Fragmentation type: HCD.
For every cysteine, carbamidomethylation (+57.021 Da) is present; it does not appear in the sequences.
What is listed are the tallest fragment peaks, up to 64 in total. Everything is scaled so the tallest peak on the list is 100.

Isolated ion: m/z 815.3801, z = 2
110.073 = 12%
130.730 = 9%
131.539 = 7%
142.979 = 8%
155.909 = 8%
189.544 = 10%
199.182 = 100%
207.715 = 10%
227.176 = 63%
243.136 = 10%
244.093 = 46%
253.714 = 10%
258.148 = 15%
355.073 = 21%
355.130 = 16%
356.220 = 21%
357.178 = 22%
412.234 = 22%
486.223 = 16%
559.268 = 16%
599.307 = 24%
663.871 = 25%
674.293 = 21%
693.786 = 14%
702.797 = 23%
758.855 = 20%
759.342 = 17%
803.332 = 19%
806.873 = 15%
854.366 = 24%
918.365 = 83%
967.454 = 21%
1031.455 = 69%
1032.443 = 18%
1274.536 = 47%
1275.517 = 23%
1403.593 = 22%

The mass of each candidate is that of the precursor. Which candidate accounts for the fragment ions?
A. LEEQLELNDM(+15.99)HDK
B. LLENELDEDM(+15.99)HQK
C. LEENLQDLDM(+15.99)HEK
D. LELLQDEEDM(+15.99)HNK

B = LLENELDEDM(+15.99)HQK. Ion types: b and y; matched: 1 for A, 11 for B, 4 for C and 4 for D.

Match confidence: almost certain
Labelled peaks: imm. H = 110.073, a2 = 199.182, b2 = 227.176, internal LE = 243.136, internal EN = 244.093, y2-NH3 = 258.148, b3 = 356.220, internal LEN = 357.178, y3 = 412.234, internal LENE = 486.223, y4 = 559.268, b5 = 599.307, y5 = 674.293, y11-NH3^2+ = 693.786, y6 = 803.332, parent-NH3^2+ = 806.873, y7-CH4SO = 854.366, y7 = 918.365, y8-CH4SO = 967.454, y8 = 1031.455, y10 = 1274.536, y11 = 1403.593